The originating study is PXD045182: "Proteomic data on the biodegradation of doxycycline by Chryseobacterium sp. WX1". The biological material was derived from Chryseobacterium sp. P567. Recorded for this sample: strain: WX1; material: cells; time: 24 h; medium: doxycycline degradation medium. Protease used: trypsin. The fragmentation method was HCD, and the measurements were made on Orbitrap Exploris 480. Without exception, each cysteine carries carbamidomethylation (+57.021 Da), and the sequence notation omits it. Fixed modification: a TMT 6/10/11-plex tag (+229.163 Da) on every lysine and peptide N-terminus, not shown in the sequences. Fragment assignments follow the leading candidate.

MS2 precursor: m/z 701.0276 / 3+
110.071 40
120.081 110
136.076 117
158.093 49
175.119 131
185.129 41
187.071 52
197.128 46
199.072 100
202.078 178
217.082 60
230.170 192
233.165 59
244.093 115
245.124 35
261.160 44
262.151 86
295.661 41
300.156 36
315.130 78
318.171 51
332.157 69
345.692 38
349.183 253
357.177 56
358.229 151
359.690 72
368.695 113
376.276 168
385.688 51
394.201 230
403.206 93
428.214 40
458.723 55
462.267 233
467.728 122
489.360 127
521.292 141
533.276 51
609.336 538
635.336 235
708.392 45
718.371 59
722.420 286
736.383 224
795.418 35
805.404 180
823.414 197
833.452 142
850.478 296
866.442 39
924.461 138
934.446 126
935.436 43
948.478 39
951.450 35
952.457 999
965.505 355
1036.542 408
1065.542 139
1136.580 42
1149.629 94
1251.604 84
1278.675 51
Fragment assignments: 120.081: F immonium, 136.076: Y immonium, 158.093: y1-NH3, 175.119: y1, 185.129: internal IA, 187.071: internal AD, 199.072: internal SE-H2O, 217.082: internal SE, 230.170: whole tag, 233.165: internal LF-CO, 244.093: internal DQ, 245.124: y2-NH3, 261.160: internal LF, 262.151: y2, 300.156: internal IAD, 315.130: internal ADQ, 332.157: y3-NH3, 349.183: y3, 357.177: internal DQL, 358.229: b1, 428.214: internal IADQ, 462.267: y4, 521.292: b2, 609.336: y5, 635.336: b3, 708.392: a4, 718.371: b4-H2O, 722.420: y6, 736.383: b4, 795.418: a5, 805.404: b5-H2O, 823.414: b5, 833.452: y7-NH3, 850.478: y7, 924.461: a6, 934.446: b6-H2O, 935.436: b6-NH3, 948.478: y8-NH3, 952.457: b6, 965.505: y8, 1036.542: y9, 1065.542: b7, 1136.580: b8, 1149.629: y10, 1251.604: b9, 1278.675: y11
Top hit: QYNTSEIADQLFISSR (confidence 99%)
Elemental formula: C89[13C]4H146N23[15N]O31; Cleavages seen: 15 of 15; Neutral mass: 2100.061 Da; Residues whose order the peaks leave open: none